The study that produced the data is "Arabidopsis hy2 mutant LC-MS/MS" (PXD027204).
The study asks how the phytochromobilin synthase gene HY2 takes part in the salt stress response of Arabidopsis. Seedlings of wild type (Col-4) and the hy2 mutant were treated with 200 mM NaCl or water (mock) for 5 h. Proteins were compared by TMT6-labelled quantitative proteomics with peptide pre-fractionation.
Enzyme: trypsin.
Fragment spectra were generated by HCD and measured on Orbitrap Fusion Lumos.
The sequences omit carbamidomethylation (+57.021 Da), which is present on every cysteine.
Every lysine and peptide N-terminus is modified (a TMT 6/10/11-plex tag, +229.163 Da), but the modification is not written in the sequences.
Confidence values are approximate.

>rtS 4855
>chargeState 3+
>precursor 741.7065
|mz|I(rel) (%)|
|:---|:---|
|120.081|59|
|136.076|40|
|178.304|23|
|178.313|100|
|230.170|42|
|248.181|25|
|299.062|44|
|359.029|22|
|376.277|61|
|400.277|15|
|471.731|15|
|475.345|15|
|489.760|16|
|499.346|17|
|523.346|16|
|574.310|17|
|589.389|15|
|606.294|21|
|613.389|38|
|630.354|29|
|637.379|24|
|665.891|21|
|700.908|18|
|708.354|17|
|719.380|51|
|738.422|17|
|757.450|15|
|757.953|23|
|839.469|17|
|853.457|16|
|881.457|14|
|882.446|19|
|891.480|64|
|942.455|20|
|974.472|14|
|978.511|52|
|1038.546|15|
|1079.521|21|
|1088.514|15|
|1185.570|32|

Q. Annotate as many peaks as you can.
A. 891.480 (b6); 120.081 (imm(F)); 230.170 (whole tag); 136.076 (imm(Y)); 613.389 (b4); 1185.570 (y10); 499.346 (b3); 574.310 (y4); 1038.546 (b7); 1088.514 (y9); 400.277 (b2); 974.472 (y8)

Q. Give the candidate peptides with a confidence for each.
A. AVVNYDFPNGVEDYVHR, probability 0.99
Likely also present: SSDSIYGGTFPDENFK [z=3] - 376.277 (y1); 523.346 (y2); 606.294 (b4); 719.380 (b5); 881.457 (y5); 882.446 (b6); 978.511 (y6)